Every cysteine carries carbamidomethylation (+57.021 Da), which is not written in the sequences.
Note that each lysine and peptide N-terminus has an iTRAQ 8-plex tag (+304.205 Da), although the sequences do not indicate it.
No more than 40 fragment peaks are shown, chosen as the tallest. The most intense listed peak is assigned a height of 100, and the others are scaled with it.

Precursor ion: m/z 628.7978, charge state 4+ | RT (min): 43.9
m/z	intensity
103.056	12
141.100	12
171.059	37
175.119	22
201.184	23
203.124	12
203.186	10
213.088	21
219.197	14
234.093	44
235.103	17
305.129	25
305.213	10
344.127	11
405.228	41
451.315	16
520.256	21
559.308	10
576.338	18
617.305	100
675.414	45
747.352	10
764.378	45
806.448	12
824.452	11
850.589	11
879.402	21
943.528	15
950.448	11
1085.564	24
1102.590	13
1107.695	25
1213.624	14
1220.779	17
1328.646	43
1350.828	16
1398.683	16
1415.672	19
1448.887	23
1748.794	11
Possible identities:
1) RDFTFNQDSFADFPDMVR (almost certain)
Modifications: only the fixed ones
Monoisotopic mass: 2511.1796 Da
Precursor error: -6.9 ppm
Share of listed intensity explained: 56%
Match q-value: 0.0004
Protein: Lysosomal alpha-glucosidase (Gaa, P70699)
Taxon: Mus musculus
Measured neutral mass: 2511.162 Da
Fragment ions: y1+ 175.119, int PD 213.088, tag ion 305.213, int PDM 344.127, y3+ 405.228, y4+ 520.256, b2-NH3+ 559.308, b2+ 576.338, y5+ 617.305, y6-NH3+ 747.352, y6+ 764.378, b4-H2O+ 806.448, b4+ 824.452, y7+ 879.402, y8+ 950.448, b6+ 1085.564, b7+ 1213.624, b8+ 1328.646, b9-NH3+ 1398.683, b9+ 1415.672, b12+ 1748.794

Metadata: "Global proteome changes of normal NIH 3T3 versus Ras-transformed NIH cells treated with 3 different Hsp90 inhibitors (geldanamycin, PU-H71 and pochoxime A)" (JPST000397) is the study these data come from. Source species: Mus musculus. Experimental condition: material: cultured fibroblast cells; time: 24 h treatment; medium: DMEM with 10% fetal bovine serum; mixed in run: normal NIH-3T3 and Ras-transformed NIH-3T3 cells treated with vehicle (DMSO), geldanamycin, PU-H71 or pochoxime A. The protease used was trypsin. The spectra were recorded on TripleTOF 5600.